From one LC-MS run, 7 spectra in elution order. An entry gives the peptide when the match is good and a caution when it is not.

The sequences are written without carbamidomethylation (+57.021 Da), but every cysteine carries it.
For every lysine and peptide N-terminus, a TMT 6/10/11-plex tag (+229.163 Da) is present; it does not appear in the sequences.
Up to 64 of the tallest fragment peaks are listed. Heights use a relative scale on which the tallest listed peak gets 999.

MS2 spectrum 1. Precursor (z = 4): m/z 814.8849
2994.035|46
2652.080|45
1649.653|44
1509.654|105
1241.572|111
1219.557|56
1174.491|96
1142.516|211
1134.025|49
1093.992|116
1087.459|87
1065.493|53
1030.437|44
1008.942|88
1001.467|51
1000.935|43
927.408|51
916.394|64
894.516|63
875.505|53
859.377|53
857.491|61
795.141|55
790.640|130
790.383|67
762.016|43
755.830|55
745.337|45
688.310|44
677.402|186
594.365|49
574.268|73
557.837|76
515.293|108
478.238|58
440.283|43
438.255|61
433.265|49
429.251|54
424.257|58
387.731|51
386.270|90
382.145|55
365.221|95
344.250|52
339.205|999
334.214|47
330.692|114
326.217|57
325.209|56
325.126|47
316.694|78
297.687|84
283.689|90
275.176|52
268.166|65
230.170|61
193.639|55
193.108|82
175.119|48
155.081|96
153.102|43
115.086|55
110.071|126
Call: RAHT(+79.97)PTPGIYMGRPTHSGGGGGGGGGGGGGGGGR
Conf.: 98%
Assignments: 110.071 (immonium H) | 155.081 (int(PG)) | 175.119 (y1) | 193.639 (b1++) | 230.170 (whole tag) | 268.166 (int(PGI)) | 297.687 (b3++) | 339.205 (b4-H3PO4++) | 386.270 (b1) | 387.731 (b5-H3PO4++) | 438.255 (b6-H3PO4++) | 440.283 (b2-NH3) | 478.238 (b6-H2O++) | 515.293 (b8-H3PO4++) | 574.268 (y8) | 594.365 (b3) | 677.402 (b4-H3PO4) | 688.310 (y10) | 745.337 (y11) | 762.016 (y28+++) | 790.383 (parent-H3PO4++++) | 790.640 (parent-H3PO4++++ isotope) | 859.377 (y13) | 875.505 (b6-H3PO4) | 916.394 (y14) | 927.408 (y24++) | 1008.942 (y25++) | 1030.437 (y16) | 1087.459 (y17) | 1093.992 (y27++) | 1142.516 (y28++) | 1174.491 (y18) | 1241.572 (y30++) | 1509.654 (y21)

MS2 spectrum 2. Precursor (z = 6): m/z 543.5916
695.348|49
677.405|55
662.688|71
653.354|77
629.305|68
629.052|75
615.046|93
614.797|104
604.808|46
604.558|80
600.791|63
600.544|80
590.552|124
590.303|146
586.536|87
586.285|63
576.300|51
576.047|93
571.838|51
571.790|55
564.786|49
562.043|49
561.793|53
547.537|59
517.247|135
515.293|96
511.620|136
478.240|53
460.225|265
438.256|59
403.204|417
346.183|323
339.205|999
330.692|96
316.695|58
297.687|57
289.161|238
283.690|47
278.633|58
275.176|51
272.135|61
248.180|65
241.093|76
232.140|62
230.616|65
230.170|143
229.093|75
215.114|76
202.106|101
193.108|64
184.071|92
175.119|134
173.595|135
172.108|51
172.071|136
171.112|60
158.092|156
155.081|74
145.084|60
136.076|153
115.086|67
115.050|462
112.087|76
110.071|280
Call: RAHT(+79.97)PTPGIYMGRPTHSGGGGGGGGGGGGGGGGR
Conf.: 85%
Other candidates: another sequence or form (15%)
Assignments: 110.071 (immonium H) | 112.087 (immonium R-NH3) | 115.050 (int(GG)) | 136.076 (immonium Y) | 145.084 (y3++) | 155.081 (int(PG)) | 158.092 (y1-NH3) | 171.112 (int(GI)) | 172.071 (int(GGG)) | 173.595 (y4++) | 175.119 (y1) | 202.106 (y5++) | 215.114 (y2-NH3) | 229.093 (int(GGGG)) | 230.170 (whole tag) | 230.616 (y6++) | 232.140 (y2) | 272.135 (y3-NH3) | 289.161 (y3) | 297.687 (b3++) | 339.205 (b4-H3PO4++) | 346.183 (y4) | 403.204 (y5) | 438.256 (b6-H3PO4++) | 460.225 (y6) | 478.240 (b6-H2O++) | 515.293 (b8-H3PO4++) | 517.247 (y7) | 571.838 (b9-H3PO4++) | 677.405 (b4-H3PO4)

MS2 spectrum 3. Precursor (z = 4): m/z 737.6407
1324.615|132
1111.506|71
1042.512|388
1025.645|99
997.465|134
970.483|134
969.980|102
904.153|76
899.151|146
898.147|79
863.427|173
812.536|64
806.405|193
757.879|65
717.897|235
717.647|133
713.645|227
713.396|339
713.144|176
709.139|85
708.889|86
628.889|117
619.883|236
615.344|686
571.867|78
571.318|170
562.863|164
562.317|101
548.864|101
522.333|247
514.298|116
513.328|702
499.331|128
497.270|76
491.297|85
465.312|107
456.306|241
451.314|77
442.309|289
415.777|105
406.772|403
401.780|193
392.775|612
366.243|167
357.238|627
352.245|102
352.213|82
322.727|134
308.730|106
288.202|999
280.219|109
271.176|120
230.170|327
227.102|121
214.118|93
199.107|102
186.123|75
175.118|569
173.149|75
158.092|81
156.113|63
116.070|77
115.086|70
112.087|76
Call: KGS(+79.97)VVNVNPTNTRPQSDTPEIR
Conf.: 99%
Assignments: 112.087 (immonium R-NH3) | 158.092 (y1-NH3) | 175.118 (y1) | 186.123 (int(VN-CO)) | 199.107 (int(PT)) | 214.118 (int(VN)) | 227.102 (int(PE)) | 230.170 (whole tag) | 271.176 (y2-NH3) | 288.202 (y2) | 322.727 (b2++) | 357.238 (b3-H3PO4++) | 406.772 (b4-H3PO4++) | 456.306 (b5-H3PO4++) | 497.270 (y4-NH3) | 513.328 (b6-H3PO4++) | 514.298 (y4) | 562.317 (b6++) | 562.863 (b7-H3PO4++) | 615.344 (y5) | 619.883 (b8-H3PO4++) | 708.889 (b9-NH3++) | 713.144 (parent-H3PO4++++) | 713.396 (parent-H3PO4++++ isotope) | 713.645 (parent-H3PO4++++ 2nd isotope) | 757.879 (y13++) | 806.405 (y14++) | 812.536 (b4-H3PO4) | 863.427 (y15++) | 969.980 (y17++) | 970.483 (y17++ isotope) | 1025.645 (b6-H3PO4) | 1042.512 (y9)

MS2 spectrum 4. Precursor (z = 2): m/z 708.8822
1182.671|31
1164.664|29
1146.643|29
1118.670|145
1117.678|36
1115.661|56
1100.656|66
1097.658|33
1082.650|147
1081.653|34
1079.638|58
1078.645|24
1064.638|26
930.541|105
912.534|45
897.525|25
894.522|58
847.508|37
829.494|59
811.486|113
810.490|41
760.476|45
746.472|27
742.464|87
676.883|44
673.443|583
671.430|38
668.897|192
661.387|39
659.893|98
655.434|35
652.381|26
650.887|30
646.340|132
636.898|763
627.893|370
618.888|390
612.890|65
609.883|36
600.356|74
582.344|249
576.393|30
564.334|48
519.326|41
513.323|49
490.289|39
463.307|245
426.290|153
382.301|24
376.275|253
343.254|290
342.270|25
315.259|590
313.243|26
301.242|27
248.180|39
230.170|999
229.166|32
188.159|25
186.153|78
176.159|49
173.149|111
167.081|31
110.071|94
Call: IM(+15.99)S(+79.97)SPLSK
Conf.: 75%
Other candidates: IM(+15.99)SS(+79.97)PLSK (20%)
The fragments leave the site open.
Assignments (best match): 230.170 (whole tag) | 315.259 (a1) | 343.254 (b1) | 376.275 (y1) | 426.290 (b2-CH4SO) | 463.307 (y2) | 490.289 (b2) | 576.393 (y3) | 646.340 (b4-H3PO4) | 655.434 (y4-H2O) | 659.893 (parent-H3PO4++) | 673.443 (y4) | 676.883 (parent-CH4SO++) | 742.464 (y5-H2O) | 760.476 (y5) | 829.494 (y6-H3PO4)

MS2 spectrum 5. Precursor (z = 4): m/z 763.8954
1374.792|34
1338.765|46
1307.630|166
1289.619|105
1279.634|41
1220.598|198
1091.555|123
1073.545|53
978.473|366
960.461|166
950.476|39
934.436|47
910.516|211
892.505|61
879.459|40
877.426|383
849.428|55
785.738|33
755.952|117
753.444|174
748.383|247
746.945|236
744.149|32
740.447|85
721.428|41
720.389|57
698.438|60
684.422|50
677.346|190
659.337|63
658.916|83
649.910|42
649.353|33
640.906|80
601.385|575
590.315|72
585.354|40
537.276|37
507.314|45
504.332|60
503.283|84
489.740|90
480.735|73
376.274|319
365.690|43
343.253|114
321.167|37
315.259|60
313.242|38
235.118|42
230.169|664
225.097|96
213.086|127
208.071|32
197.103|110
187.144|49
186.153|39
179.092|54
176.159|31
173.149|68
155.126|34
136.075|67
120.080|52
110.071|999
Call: LCSSAETLESHPDIGKST(+79.97)PQK
Conf.: 90%
Other candidates: LCSSAETLESHPDIGKS(+79.97)TPQK (10%)
The fragments leave the site open.
Assignments (best match): 110.071 (immonium H) | 197.103 (int(SH-CO)) | 213.086 (int(PD)) | 225.097 (int(SH)) | 230.169 (whole tag) | 235.118 (int(HP)) | 315.259 (a1) | 343.253 (b1) | 376.274 (y1) | 503.283 (b2) | 504.332 (y2) | 590.315 (b3) | 601.385 (y3) | 649.353 (a4) | 649.910 (y8-H3PO4++) | 659.337 (b4-H2O) | 677.346 (b4) | 684.422 (y4-H3PO4) | 720.389 (a5) | 740.447 (int(PDIGK)) | 748.383 (b5) | 755.952 (y10-H3PO4++) | 849.428 (a6) | 877.426 (b6) | 950.476 (a7) | 960.461 (b7-H2O) | 978.473 (b7) | 1073.545 (b8-H2O) | 1091.555 (b8) | 1220.598 (b9) | 1279.634 (a10) | 1289.619 (b10-H2O) | 1307.630 (b10)

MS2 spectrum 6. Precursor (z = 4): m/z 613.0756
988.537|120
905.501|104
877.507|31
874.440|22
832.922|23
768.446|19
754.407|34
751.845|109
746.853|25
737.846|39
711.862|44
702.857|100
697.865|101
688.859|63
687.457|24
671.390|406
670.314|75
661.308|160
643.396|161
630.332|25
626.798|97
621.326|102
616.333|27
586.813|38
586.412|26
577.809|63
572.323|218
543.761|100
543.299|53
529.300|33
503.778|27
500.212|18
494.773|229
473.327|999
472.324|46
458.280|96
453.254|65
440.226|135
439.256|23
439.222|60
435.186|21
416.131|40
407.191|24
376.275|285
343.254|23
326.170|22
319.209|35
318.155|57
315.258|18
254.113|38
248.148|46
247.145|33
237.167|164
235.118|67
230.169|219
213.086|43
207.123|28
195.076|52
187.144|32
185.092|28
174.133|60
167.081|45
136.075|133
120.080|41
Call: LDNVPHT(+79.97)PSSYIETLPK
Conf.: 99%
Assignments: 136.075 (immonium Y) | 167.081 (int(PS-H2O)) | 185.092 (int(PS)) | 207.123 (int(PH-CO)) | 230.169 (whole tag) | 235.118 (int(PH)) | 237.167 (y2++) | 315.258 (a1) | 343.254 (b1) | 376.275 (y1) | 416.131 (int(PHT(+79.97))) | 435.186 (int(PSSY)) | 453.254 (b6++) | 458.280 (b2) | 473.327 (y2) | 494.773 (b7-H3PO4++) | 543.299 (b8-H3PO4++) | 543.761 (b7++) | 572.323 (b3) | 586.412 (y3) | 586.813 (b9-H3PO4++) | 626.798 (b9-H2O++) | 630.332 (b10-H3PO4++) | 643.396 (a4) | 670.314 (b10-H2O++) | 671.390 (b4) | 687.457 (y4) | 711.862 (b11-H3PO4++) | 751.845 (b11-H2O++) | 768.446 (b5) | 832.922 (b13-H3PO4++) | 877.507 (a6) | 905.501 (b6) | 988.537 (b7-H3PO4)

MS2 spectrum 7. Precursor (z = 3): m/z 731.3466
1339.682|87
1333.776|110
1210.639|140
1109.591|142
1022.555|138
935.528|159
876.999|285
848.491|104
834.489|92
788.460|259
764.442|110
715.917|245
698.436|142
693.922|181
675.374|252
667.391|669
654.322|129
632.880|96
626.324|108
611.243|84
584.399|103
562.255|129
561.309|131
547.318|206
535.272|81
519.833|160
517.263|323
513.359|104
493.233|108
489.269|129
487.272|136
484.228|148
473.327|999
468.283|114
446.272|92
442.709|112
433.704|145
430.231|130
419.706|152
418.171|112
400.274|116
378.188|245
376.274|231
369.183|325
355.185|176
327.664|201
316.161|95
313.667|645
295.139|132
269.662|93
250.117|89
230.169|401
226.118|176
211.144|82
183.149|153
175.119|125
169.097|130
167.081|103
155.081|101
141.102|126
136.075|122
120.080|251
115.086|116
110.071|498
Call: MS(+79.97)SHTETSSFLQTLTGR
Conf.: 70%
Other candidates: MSS(+79.97)HTETSSFLQTLTGR (15%); MSSHT(+79.97)ETSSFLQTLTGR (15%)
The fragments leave the site open.
Assignments (best match): 110.071 (immonium H) | 120.080 (immonium F) | 175.119 (y1) | 230.169 (whole tag) | 316.161 (y3-NH3) | 327.664 (b4-H3PO4++) | 378.188 (b5-H3PO4++) | 418.171 (b5-H2O++) | 430.231 (b2-H3PO4) | 442.709 (b6-H3PO4++) | 446.272 (y4) | 493.233 (b7-H3PO4++) | 517.263 (b3-H3PO4) | 547.318 (y5) | 654.322 (b4-H3PO4) | 675.374 (y6) | 788.460 (y7) | 935.528 (y8) | 1022.555 (y9) | 1109.591 (y10) | 1210.639 (y11) | 1339.682 (y12)

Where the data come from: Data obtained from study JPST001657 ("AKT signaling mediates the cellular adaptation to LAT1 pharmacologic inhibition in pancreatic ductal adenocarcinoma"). Organism of origin: Homo sapiens. Digestion: trypsin. The measurements were made on Q Exactive.